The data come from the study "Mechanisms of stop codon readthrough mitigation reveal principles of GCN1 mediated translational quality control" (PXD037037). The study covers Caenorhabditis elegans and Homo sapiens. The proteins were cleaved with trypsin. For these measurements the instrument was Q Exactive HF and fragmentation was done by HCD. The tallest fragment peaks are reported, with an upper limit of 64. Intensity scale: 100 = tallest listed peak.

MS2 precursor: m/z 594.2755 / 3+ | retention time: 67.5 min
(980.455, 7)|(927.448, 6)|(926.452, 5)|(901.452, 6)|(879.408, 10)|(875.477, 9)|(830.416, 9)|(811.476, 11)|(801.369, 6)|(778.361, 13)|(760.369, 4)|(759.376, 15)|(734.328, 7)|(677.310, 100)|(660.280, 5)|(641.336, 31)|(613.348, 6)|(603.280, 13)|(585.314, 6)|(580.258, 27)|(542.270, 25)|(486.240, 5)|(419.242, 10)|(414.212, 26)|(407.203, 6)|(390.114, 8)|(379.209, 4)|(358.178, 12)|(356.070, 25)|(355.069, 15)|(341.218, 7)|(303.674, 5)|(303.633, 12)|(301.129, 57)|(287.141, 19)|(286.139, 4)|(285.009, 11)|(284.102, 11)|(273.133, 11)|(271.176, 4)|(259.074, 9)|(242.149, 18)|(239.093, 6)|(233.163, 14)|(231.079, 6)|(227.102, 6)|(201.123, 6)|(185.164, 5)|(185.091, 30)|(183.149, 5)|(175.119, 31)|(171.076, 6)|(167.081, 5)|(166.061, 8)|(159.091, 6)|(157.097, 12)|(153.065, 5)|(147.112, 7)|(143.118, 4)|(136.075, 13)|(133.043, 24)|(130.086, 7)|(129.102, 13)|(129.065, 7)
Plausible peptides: unknown
Observed mass: 1779.805 Da